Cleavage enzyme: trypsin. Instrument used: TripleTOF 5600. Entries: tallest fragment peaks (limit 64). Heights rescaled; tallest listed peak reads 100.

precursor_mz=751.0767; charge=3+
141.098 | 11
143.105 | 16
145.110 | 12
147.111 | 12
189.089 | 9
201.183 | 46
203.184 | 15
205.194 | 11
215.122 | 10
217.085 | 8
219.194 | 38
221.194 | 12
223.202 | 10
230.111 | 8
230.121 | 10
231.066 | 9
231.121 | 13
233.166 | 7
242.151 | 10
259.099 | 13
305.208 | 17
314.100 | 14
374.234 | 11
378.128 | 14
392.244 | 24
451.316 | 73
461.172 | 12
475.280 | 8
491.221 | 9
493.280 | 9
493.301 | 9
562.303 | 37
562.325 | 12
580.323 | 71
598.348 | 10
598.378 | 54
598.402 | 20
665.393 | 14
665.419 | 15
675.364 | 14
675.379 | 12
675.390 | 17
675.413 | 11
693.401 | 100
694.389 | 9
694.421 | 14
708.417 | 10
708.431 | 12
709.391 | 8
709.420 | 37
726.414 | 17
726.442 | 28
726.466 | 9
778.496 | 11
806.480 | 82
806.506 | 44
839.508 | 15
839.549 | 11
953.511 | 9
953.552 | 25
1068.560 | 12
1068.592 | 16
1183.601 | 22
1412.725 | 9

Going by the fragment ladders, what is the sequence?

Converting the precursor at m/z 751.0767 (3+) to neutral mass gives 2250.208 Da.

y series read C-terminus first; origin at water plus a proton (19.018):
y1 451.316: +432.298 = K(+304.21)
y2 598.378: +147.062 = F
y3 726.442: +128.064 = Q
Mass difference, last y ion to MH+: 1524.77 = a gap, left open

b series, N-terminal end first, starting from the mass of a proton (1.007):
b1 392.244: +391.237 = S with the terminal +304.21
b2 493.301: +101.057 = T
b3 580.323: +87.022 = S
b4 693.401: +113.078 = L/I
b5 806.480: +113.079 = L/I
b6 953.552: +147.072 = F
b7 1068.592: +115.040 = D
b8 1183.601: +115.009 = D
b10 1412.725: +229.124 = maybe Q + T; order not shown

b 1412.725 plus y 726.442 differs from the neutral mass plus two protons by 113.06 = L/I

What the steps support is [iTRAQ8plex]-STSLLFDD<gap 229.124>LQFK[iTRAQ8plex]; they leave the rest open. Leu and Ile weigh the same, so both are written L.

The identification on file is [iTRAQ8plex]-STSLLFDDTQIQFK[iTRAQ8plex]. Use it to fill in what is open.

TQ accounts for the 229.124 gap (calc. 229.106).
The peptide's calculated mass is 2250.236 Da.

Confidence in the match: 0.99
Peak annotations: 693.40 b4; 806.48 b5; 451.32 y1; 580.32 b3; 598.38 y2; 709.42 y3-NH3; 726.44 y3; 953.55 b6; 392.24 b1; 1183.60 b8; 675.39 b4-H2O; 1068.59 b7; 378.13 int. FDD; 708.43 y3-H2O; 562.33 b3-H2O; 778.50 a5; 242.15 int. QI; 493.30 b2; 1412.73 b10; 230.11 int. TQ; 475.28 b2-H2O